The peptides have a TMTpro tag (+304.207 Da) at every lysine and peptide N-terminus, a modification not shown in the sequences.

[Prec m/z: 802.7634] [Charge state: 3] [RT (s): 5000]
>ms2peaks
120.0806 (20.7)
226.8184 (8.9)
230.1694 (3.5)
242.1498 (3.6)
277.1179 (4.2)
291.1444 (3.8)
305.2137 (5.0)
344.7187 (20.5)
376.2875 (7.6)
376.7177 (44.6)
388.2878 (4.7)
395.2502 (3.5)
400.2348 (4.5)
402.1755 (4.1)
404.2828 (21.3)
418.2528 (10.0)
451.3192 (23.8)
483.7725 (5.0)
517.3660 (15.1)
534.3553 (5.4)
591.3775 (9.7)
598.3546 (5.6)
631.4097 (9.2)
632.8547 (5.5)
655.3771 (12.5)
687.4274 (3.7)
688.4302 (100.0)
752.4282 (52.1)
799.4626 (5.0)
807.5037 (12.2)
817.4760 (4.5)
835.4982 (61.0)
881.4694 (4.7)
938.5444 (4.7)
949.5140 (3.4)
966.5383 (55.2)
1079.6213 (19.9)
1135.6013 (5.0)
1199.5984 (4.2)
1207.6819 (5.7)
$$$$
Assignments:
- immonium F, 120.0806
- internal IQ, 242.1498
- internal FE, 277.1179
- whole tag, 305.2137
- y4-CH4SO++, 344.7187
- a1, 376.2875
- y4++, 376.7177
- b1, 404.2828
- y1, 451.3192
- b2, 517.3660
- y2-CH4SO, 534.3553
- y3-CH4SO, 591.3775
- y2, 598.3546
- b3, 631.4097
- y3, 655.3771
- b4, 688.4302
- y4, 752.4282
- a5, 807.5037
- y5-CH4SO, 817.4760
- b5, 835.4982
- y5, 881.4694
- a6, 938.5444
- b6-NH3, 949.5140
- b6, 966.5383
- b7, 1079.6213
- y9-CH4SO, 1135.6013
- y9, 1199.5984
- b8, 1207.6819
Possible peptides:
1. VINGFMIQGGGFEPGM(ox)K | 0.99
Cleavages seen: 13 of 16; Observed mass: 2405.268 Da

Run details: The sample was digested using trypsin. Source instrument: Orbitrap Fusion Lumos.